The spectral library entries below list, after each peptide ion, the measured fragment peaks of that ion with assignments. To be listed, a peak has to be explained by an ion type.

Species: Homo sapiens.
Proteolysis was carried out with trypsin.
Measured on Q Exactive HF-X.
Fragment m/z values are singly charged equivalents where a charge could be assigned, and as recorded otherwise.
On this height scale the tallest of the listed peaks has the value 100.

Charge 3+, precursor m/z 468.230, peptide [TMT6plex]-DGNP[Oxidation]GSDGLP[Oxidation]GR
112.087 6 immonium R-17
143.081 8 int(P[Oxidation]G-28)
158.092 8 y1-17
171.076 15 int(P[Oxidation]G)
173.097 6 y3^2
175.119 37 y1
215.114 3 y2-17
230.170 21 intact tag
232.140 5 y2
240.098 3 int(P[Oxidation]GS-18)
258.109 4 int(P[Oxidation]GS)
260.088 4 int(GSD)
345.187 49 y3
373.135 4 int(P[Oxidation]GSD)
374.225 3 a2
402.218 19 b2
458.275 6 y4
488.267 28 a3
515.293 47 y5
516.262 100 b3
629.309 5 b4
630.321 13 y6
669.304 7 b5-17
686.331 7 b5
717.352 12 y7
756.365 6 y8-18
774.374 6 y8
869.411 4 y9-18
945.409 4 b8
Confidence: highly likely

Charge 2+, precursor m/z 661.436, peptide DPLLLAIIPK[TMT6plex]
183.149 7 int(PL-28)
185.092 6 a2
185.129 4 int(LA)
199.180 3 int(LL-28)
211.144 14 int(PL)
213.087 12 b2
227.176 6 int(LL)
230.170 23 intact tag
298.176 2 a3
298.213 8 int(LLA)
308.161 6 b3-18
324.228 9 int(PLL)
326.171 41 b3
376.276 28 y1
411.260 2 a4
411.297 2 int(LLLA)
437.312 3 int(PLLL)
439.255 17 b4
473.329 100 y2
508.350 2 int(PLLLA)
552.340 10 b5
586.414 14 y3
623.376 11 b6
699.499 5 y4
770.535 7 y5
883.618 5 y6
Confidence: almost certain